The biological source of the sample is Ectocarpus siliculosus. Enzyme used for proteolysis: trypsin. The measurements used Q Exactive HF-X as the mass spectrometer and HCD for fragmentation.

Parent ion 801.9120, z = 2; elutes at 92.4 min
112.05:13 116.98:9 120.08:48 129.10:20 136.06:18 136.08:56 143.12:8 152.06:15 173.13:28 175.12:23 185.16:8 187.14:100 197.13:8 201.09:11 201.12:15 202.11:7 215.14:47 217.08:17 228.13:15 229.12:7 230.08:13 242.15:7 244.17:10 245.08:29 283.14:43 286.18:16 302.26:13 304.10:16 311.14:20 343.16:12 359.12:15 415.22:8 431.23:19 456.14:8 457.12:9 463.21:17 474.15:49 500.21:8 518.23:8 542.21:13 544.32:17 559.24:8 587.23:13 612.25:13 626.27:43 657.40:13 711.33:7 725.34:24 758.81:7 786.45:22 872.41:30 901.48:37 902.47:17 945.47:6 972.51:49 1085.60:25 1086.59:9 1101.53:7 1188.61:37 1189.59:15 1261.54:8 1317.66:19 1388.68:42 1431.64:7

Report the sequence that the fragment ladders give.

For the precursor at m/z 801.9120 in charge state 2+, the neutral mass is 1601.809 Da.

For the y series, read from the C-terminus and start from water plus a proton (19.018):
y1 175.12: +156.10 = R
y ion 431.23: +256.11 = perhaps Q + Q
y ion 544.32: +113.09 = L/I
y ion 657.40: +113.08 = L/I
y ion 786.45: +129.05 = E
y ion 901.48: +115.03 = D
y ion 972.51: +71.03 = A
y ion 1085.60: +113.09 = L/I
y ion 1188.61: +103.01 = C
y ion 1317.66: +129.05 = E
y ion 1388.68: +71.02 = A
Delta mass, final y ion to intact peptide (MH+): 214.14 = a gap that fits L/I + T (order open)

b fragments, read from the N-terminus, starting with one proton (1.007):
b2 215.14: +214.13 = a gap that fits L/I + T (order open)
b3 286.18: +71.04 = A
b4 415.22: +129.04 = E
b5 518.23: +103.01 = C

These steps get as far as <214.13>AECLADELL<256.11>R, leaving the gaps open. Mass does not tell L from I, so L stands for either.

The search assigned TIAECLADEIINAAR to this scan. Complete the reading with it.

214.13: TI, 214.132 by calculation
256.11: NAA, 256.117 by calculation
Whole peptide: calculated 1601.808 Da, measured 1601.809.

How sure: 99%
Peak assignments:
a2 187.14
y9 972.51
b2 215.14
y13 1388.68
y8 901.48
y11 1188.61
y10 1085.60
y1 175.12
y7 786.45
y12 1317.66
y4 431.23
y5 544.32
internal-AEC 304.10
b3 286.18
y6 657.40
b5 518.23
b2-H2O 197.13
b4 415.22
b5-H2O 500.21